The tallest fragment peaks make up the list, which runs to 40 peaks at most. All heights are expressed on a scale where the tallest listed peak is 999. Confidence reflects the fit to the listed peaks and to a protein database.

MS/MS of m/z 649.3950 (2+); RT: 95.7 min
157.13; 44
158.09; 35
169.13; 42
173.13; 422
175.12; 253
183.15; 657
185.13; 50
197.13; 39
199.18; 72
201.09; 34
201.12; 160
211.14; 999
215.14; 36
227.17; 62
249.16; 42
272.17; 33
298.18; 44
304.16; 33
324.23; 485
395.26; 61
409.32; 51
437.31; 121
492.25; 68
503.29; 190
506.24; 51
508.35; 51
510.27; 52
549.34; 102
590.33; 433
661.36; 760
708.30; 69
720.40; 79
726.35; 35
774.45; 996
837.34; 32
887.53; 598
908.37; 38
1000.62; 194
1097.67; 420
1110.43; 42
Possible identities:
1) TVPLILASGSAIR, 99%
PTMs: none
Precursor error: -0.8 ppm
Share of listed intensity explained: 91%
Bond coverage: 8 of 12
Taxon: Ruegeria pomeroyi
Observed mass: 1296.775 Da
Marked peaks: 157.13 (LA-CO internal); 158.09 (y1-NH3); 169.13 (VP-CO internal); 173.13 (a2); 175.12 (y1); 183.15 (PL-CO internal); 185.13 (LA internal); 197.13 (VP internal); 199.18 (LI-CO internal); 201.12 (b2); 211.14 (PL internal); 227.17 (LI internal); 298.18 (b3); 324.23 (PLI internal); 437.31 (PLIL internal); 503.29 (y5); 508.35 (PLILA internal); 549.34 (y11²⁺); 590.33 (y6); 661.36 (y7); 774.45 (y8); 887.53 (y9); 1000.62 (y10); 1097.67 (y11)

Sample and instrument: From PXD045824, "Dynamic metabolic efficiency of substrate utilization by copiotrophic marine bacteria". Species listed for the study: Alteromonas macleodii and Ruegeria pomeroyi DSS-3. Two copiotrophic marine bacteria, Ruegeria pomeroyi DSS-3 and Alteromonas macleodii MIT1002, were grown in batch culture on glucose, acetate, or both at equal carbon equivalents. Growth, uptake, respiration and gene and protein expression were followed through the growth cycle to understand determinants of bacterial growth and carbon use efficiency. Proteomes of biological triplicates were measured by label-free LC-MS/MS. Protease: trypsin. Data were collected on Orbitrap Fusion.